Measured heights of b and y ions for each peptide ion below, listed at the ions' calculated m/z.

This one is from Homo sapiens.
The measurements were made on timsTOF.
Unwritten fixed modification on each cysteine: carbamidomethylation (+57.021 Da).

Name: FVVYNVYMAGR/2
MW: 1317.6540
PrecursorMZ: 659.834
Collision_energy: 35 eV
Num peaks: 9
247.1441 999 b2
346.2125 240 b3
509.2758 440 b4
597.2814 649 y5
623.3188 430 b5
696.3497 310 y6
810.3927 699 y7
973.4560 899 y8
1072.5244 979 y9

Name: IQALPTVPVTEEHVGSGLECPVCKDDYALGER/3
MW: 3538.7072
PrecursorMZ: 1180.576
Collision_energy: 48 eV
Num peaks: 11
242.1499 113 b2
313.1870 999 b3
426.2711 494 b4
708.3675 268 y6
708.3801 536 b13^2
723.4399 566 b7
1325.6155 669 y11
1409.1445 690 y25^2
1458.6787 330 y26^2
1509.2026 525 y27^2
1557.7290 618 y28^2

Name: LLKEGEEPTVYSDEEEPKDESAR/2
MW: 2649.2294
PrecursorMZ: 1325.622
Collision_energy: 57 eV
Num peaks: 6
333.1881 777 y3
462.2307 999 y4
484.3130 159 b4
799.4196 729 b7
802.4053 412 y7
1096.5885 840 b10

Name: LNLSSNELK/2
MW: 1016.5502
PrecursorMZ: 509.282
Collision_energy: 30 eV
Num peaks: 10
228.1343 548 b2
260.1969 536 y2
341.2183 505 b3
389.2395 384 y3
503.2824 396 y4
590.3144 688 y5
629.3253 451 b6
677.3464 999 y6
790.4305 914 y7
904.4734 439 y8

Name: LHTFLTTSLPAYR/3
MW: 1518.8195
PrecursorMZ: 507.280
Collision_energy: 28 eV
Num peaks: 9
338.1823 233 y2
409.2194 279 y3
499.2664 78 b4
506.2722 999 y4
612.3504 406 b5
619.3562 39 y5
706.3882 265 y6
713.3981 95 b6
901.4778 159 b8

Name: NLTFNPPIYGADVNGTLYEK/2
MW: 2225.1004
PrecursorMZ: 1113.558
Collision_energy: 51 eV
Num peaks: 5
552.3028 555 y4
653.3505 495 y5
687.3461 324 b6
710.3719 632 y6
1038.5103 999 y9

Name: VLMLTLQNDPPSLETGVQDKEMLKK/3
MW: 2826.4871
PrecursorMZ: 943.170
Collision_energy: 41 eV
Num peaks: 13
457.2843 799 b4
558.3320 619 b5
671.4161 428 b6
851.9558 723 y15^2
900.4822 790 y16^2
957.9957 999 y17^2
1015.0172 552 y18^2
1019.5554 438 y8
1028.5444 599 b9
1079.0464 428 y19^2
1135.5885 571 y20^2
1186.1123 647 y21^2
1242.6543 619 y22^2